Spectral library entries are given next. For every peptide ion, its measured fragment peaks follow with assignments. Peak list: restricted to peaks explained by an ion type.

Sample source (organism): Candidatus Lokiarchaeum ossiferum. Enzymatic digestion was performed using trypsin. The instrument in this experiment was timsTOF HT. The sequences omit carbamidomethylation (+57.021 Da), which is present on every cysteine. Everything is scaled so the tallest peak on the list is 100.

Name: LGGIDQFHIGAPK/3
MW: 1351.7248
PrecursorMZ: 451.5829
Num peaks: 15
372.226 78 y4
455.235 11 FHIG internal
485.309 46 y5
506.763 46 y9++
526.276 57 QFHI internal
563.299 14 y10++
582.812 11 y11-H2O++
603.813 16 b12++
611.323 13 y12-H2O++
620.327 25 y12++
622.367 79 y6
769.436 83 y7
868.427 12 b8
897.490 68 y8
1012.516 100 y9
Probability correct: 99%

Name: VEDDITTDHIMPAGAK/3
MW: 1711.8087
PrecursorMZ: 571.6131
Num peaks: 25
229.117 12 b2
275.166 8 y3
342.094 32 EDD-H2O internal
344.144 21 b3
346.210 10 y4
360.103 32 EDD internal
412.726 17 y8++
443.261 100 y5
445.195 29 DDIT internal
459.167 8 b4
473.191 9 EDDI internal
520.761 28 y10++
574.302 71 y6
627.831 33 y12++
685.344 45 y13++
687.391 24 y7
733.848 11 y14-H2O++
742.856 92 y14++
798.377 21 y15-H2O++
798.876 23 y15-NH3++
807.379 79 y15++
824.449 45 y8
939.468 29 y9
1040.520 31 y10
1141.566 43 y11
Probability correct: 99%

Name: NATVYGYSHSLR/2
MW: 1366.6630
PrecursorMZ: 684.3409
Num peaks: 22
269.122 11 b3-H2O
287.135 10 b3
368.189 35 b4-H2O
386.201 4 b4
491.741 25 y8++
512.289 4 y4
541.274 11 y9++
549.267 6 b5
591.794 5 y10++
599.329 31 y5
618.306 8 y11-H2O++
627.321 17 y11++
675.333 8 parent-H2O++
675.827 11 parent-NH3++
675.837 10 parent-H2O++ isotope
762.398 20 y6
819.413 100 y7
965.449 9 y8-NH3
982.474 98 y8
993.450 8 b9
1081.539 44 y9
1182.590 30 y10
Probability correct: 99%

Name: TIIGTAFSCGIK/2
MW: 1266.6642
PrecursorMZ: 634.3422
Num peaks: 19
260.192 3 y2
310.210 3 b3-H2O
433.214 7 y8-H2O++
461.730 4 y9-H2O++
477.247 6 y4
486.292 4 b5
518.267 28 y10-H2O++
527.270 13 y10++
564.281 16 y5
625.339 3 parent-H2O++
625.827 3 parent-NH3++
711.348 35 y6
782.388 29 y7
883.436 32 y8
922.450 6 y9-H2O
923.443 8 y9-NH3
940.459 100 y9
1035.536 6 y10-H2O
1053.538 81 y10
Probability correct: 99%

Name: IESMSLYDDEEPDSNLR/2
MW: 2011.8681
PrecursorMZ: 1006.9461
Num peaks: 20
288.198 6 y2
489.272 8 y4
548.236 10 b5
643.315 18 b6-H2O
661.325 16 b6
701.358 100 y6
776.838 6 y13++
813.362 7 y7-NH3
824.385 10 b7
830.393 13 y7
885.869 10 y15++
997.923 8 parent-H2O++
998.437 12 parent-NH3++
1074.477 18 y9
1189.505 9 y10
1190.505 10 y10 isotope
1294.526 7 b11-H2O
1312.529 7 b11
1313.536 8 b11 isotope
1352.568 19 y11
Probability correct: 99%